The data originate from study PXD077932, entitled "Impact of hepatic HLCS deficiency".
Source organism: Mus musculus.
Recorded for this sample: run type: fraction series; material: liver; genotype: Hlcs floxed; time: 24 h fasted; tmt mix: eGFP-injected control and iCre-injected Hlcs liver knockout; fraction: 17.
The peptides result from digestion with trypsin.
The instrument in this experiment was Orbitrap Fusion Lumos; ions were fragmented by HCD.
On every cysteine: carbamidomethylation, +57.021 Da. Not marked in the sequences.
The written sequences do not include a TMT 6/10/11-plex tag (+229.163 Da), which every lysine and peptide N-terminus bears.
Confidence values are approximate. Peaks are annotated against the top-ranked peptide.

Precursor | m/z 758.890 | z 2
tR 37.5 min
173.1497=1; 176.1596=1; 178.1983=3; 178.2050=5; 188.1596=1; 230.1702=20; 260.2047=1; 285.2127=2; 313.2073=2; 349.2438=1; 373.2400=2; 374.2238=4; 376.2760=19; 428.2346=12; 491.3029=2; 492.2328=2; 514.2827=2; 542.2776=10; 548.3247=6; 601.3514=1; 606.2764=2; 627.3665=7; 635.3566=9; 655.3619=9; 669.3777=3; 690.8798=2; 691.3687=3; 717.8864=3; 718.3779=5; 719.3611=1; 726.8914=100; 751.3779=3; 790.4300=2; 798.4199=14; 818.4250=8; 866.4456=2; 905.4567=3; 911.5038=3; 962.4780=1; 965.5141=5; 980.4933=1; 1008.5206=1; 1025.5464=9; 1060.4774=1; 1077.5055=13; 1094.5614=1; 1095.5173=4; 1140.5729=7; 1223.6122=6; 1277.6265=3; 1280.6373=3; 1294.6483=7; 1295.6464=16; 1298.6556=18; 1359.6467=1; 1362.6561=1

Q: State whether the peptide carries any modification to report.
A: Yes. To be listed: oxidation on M1.

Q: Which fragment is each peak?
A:
376.2760  y(1) +K
491.3029  y(2) +D
548.3247  y(3) +G
635.3566  y(4) +S
798.4199  y(5) +Y
911.5038  y(6) +I
1025.5464  y(7) +N
1140.5729  y(8) +D
492.2328  b(2) +M[+15.9949]D
606.2764  b(3) +N
719.3611  b(4) +I
1008.5206  y(7)-NH3
428.2346  b(2)-CH4SO
542.2776  b(3)-CH4SO
655.3619  b(4)-CH4SO
818.4250  b(5)-CH4SO
905.4567  b(6)-CH4SO
962.4780  b(7)-CH4SO
1077.5055  b(8)-CH4SO
691.3687  a(4)
726.8914  precursor-CH4SO(2+)
230.1702  whole tag

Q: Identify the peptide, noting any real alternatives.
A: M[+15.9949]DNIYSGDK (confident)